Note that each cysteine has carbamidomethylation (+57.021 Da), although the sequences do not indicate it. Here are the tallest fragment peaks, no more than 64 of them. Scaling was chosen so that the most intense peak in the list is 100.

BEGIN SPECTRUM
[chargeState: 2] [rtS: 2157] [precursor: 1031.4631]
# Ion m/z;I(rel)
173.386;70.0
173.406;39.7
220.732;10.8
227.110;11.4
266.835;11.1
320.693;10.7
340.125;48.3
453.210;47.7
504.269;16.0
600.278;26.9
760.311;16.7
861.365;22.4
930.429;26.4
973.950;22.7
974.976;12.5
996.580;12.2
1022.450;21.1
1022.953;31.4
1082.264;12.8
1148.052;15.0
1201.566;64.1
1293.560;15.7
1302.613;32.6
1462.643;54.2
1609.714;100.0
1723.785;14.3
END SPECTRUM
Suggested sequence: DSHIFCTPDQLEDELSR
Estimated probability: 0.99
Modifications: only the fixed ones
Molecular formula: C86H132N24O33S
Calculated mass: 2060.9109 Da
Error: +0.3 ppm
Share of listed intensity explained: 69%
Bond coverage: 8 of 16
Organism: Ferrimicrobium acidiphilum
Precursor neutral mass: 2060.912 Da
Termini: one end was not made by the enzyme
Order not fixed by the main ion series: P8-D13, E14-R17
Peak labels:
* 504.27 = y4
* 1201.57 = y10
* 1302.61 = y11
* 1462.64 = y12
* 1609.71 = y13
* 930.43 = y15++
* 973.95 = y16++
* 340.13 = b3
* 453.21 = b4
* 600.28 = b5
* 760.31 = b6
* 861.37 = b7
* 1022.45 = prec-H2O++
* 1022.95 = prec-NH3++

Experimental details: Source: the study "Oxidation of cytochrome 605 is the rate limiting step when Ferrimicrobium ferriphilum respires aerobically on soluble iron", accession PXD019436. The sample comes from Ferrimicrobium acidiphilum DSM 19497. Experimental condition: run type: fraction series; strain: DSM 19497; material: cells; fraction: basic reverse phase fraction 06. Proteolysis was carried out with trypsin. For these measurements the instrument was Orbitrap Fusion and fragmentation was done by HCD.